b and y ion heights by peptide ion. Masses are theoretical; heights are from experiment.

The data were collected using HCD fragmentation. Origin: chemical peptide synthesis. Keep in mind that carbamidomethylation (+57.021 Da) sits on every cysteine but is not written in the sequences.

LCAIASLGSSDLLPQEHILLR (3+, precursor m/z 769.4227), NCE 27
  175.119/8% y1
  274.122/47% b2
  345.159/74% b3
  458.243/9% b4
  503.296/12% y8²⁺
  529.280/12% b5
  760.925/31% y13²⁺
  789.436/67% y14²⁺
  845.978/24% y15²⁺
  889.494/58% y16²⁺
  925.013/100% y17²⁺
  981.555/27% y18²⁺
  1005.584/83% y8
  1017.073/59% y19²⁺
  1118.668/21% y9

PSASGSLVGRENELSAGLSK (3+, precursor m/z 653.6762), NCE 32
  147.113/14% y1
  185.092/34% b2
  234.145/40% y2
  256.129/12% b3
  343.161/8% b4
  347.229/5% y3
  400.183/1% b5
  404.250/13% y4
  475.287/9% y5
  487.215/2% b6
  521.270/1% b11²⁺
  562.320/12% y6
  578.291/1% b12²⁺
  600.299/3% b7
  602.320/2% y11²⁺
  630.831/11% y12²⁺
  642.813/4% b13²⁺
  675.404/5% y7
  680.365/12% y13²⁺
  699.355/5% b14²⁺
  736.907/9% y14²⁺
  742.871/3% b15²⁺
  780.423/12% y15²⁺
  804.446/1% y8
  806.900/3% b17²⁺
  808.934/30% y16²⁺
  852.450/46% y17²⁺
  887.968/63% y18²⁺
  918.489/2% y9
  931.484/100% y19²⁺
  1047.532/1% y10
  1260.654/2% y12
  1359.723/2% y13

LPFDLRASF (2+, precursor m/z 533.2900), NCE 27
  166.086/2% y1
  211.144/7% b2
  253.118/1% y2
  324.155/1% y3
  358.213/1% b3
  428.222/3% y7²⁺
  450.751/2% b8²⁺
  473.239/2% b4
  476.748/100% y8²⁺
  480.257/1% y4
  586.324/1% b5
  593.341/8% y5
  708.367/13% y6
  742.425/1% b6
  813.462/1% b7
  855.436/27% y7
  900.494/1% b8
  952.489/13% y8

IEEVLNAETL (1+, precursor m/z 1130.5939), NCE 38
  132.102/4% y1
  233.150/6% y2
  243.134/100% b2
  372.177/100% b3
  471.245/21% b4
  584.329/3% b5
  698.372/1% b6
  769.409/3% b7

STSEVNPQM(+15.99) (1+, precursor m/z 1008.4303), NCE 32
  166.053/2% y1
  189.087/2% b2
  294.112/9% y2
  391.165/100% y3
  405.162/5% b4
  504.230/3% b5
  505.208/13% y4
  618.273/1% b6
  715.326/1% b7
  843.384/1% b8

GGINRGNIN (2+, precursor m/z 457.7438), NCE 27
  115.050/2% b2
  133.061/100% y1
  228.134/7% b3
  246.145/16% y2
  249.643/1% b5²⁺
  278.154/1% b6²⁺
  335.175/5% b7²⁺
  391.717/7% b8²⁺
  400.722/1% y7²⁺
  498.278/11% b5
  555.300/11% b6
  573.310/8% y5
  669.343/97% b7
  687.353/37% y6
  782.427/88% b8

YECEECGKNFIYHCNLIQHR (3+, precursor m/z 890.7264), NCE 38
  175.119/67% y1
  293.113/45% b2
  312.178/26% y2
  440.236/26% y3
  453.144/13% b3
  553.320/26% y4
  666.405/16% y5
  780.448/48% y6
  940.478/100% y7
  1077.537/66% y8
  1240.600/74% y9
  1353.684/18% y10
  1614.796/9% y12

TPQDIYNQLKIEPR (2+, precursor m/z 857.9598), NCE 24
  175.119/7% y1
  199.108/4% b2
  272.172/100% y2
  401.214/56% y3
  442.193/32% b4
  499.293/5% y8²⁺
  514.298/34% y4
  555.277/38% b5
  637.367/16% y10²⁺
  642.393/27% y5
  718.341/7% b6
  755.477/8% y6
  758.910/65% y12²⁺
  807.436/56% y13²⁺
  832.384/6% b7
  883.536/9% y7
  960.442/6% b8
  997.579/31% y8
  1073.526/16% b9
  1160.642/49% y9
  1201.621/7% b10
  1273.726/21% y10
  1314.705/26% b11
  1388.753/6% y11
  1443.748/33% b12